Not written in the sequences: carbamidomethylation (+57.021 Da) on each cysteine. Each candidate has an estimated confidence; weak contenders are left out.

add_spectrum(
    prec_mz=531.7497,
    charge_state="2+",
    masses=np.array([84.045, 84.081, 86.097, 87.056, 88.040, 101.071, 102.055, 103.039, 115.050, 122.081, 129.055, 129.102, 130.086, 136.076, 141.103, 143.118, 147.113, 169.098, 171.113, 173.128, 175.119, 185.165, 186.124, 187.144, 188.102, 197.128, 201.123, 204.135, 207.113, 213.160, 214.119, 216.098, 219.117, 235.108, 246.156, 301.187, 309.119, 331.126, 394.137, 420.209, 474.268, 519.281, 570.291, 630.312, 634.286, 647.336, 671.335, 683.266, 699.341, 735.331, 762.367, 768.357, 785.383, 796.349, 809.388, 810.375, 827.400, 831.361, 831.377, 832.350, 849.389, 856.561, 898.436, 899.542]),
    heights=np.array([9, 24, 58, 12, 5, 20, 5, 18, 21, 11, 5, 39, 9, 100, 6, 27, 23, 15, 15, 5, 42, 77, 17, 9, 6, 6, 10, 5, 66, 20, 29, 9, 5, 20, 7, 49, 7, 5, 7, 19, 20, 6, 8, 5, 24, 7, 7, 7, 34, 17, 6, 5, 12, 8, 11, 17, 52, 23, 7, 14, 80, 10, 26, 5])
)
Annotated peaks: 84.045: immonium E-H2O | 84.081: immonium K-NH3 | 87.056: a1 | 102.055: immonium E | 115.050: b1 | 129.102: y1-H2O | 130.086: y1-NH3 | 147.113: y1 | 186.124: a2 | 204.135: y2 | 214.119: b2 | 301.187: y3 | 570.291: y6-CH4SO | 634.286: y6 | 671.335: y7-CH4SO | 735.331: y7 | 785.383: y8-CH4SO | 831.361: y8-H2O | 832.350: y8-NH3
Candidates:
1. [Carbamyl]-AVNTGM[Oxidation]EPGK, likely

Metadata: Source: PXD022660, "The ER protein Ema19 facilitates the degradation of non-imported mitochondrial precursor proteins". Species listed for the study: Chlamydomonas reinhardtii and Saccharomyces cerevisiae. The sample: material: cell lysate; medium: full medium with 2% glucose; extract: GFP-Trap co-immunoprecipitation, on-bead tryptic digest. The digest was prepared with trypsin. Source instrument: Q Exactive HF. Fragments with a clear isotope pattern were recalculated as singly charged ions.